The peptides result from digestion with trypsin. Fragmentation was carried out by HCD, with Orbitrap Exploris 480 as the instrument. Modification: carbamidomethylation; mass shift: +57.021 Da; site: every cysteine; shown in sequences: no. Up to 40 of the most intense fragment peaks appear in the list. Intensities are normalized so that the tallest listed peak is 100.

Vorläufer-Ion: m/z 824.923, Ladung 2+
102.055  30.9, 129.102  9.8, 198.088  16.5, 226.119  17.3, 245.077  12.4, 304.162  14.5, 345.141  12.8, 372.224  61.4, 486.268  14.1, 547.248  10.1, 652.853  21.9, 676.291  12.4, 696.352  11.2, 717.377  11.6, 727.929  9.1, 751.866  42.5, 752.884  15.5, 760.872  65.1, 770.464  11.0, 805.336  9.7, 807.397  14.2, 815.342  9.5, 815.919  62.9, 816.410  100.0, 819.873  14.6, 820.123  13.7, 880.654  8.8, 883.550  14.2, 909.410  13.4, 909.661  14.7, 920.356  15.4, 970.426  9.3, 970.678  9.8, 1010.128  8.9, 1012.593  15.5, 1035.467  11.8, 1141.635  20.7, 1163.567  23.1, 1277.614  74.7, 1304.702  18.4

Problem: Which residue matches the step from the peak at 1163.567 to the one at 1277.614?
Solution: The observed gap, 114.047, agrees with the residue mass of asparagine (N), 114.043.

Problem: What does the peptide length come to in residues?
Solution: The peptide has 14 residues.

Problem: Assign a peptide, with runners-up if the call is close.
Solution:
1. GSAEYEELRKNPQK | almost certain, 99%

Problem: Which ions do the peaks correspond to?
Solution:
102.055: imm(E)
129.102: y1-H2O
198.088: b3-H2O
226.119: internal-PQ
345.141: b4
372.224: y3
486.268: y4
652.853: y10++
717.377: y11++
751.866: b13++
770.464: y6
815.919: precursor-H2O++
816.410: precursor-NH3++
883.550: y7
1012.593: y8
1035.467: b9
1141.635: y9
1163.567: b10
1277.614: b11
1304.702: y10

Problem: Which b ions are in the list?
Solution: b4, b9, b10, b11 and b13.

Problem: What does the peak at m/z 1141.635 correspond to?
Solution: The peak at m/z 1141.635 is the ion y9, which here means the last 9 residues (EELRKNPQK), charge 1+.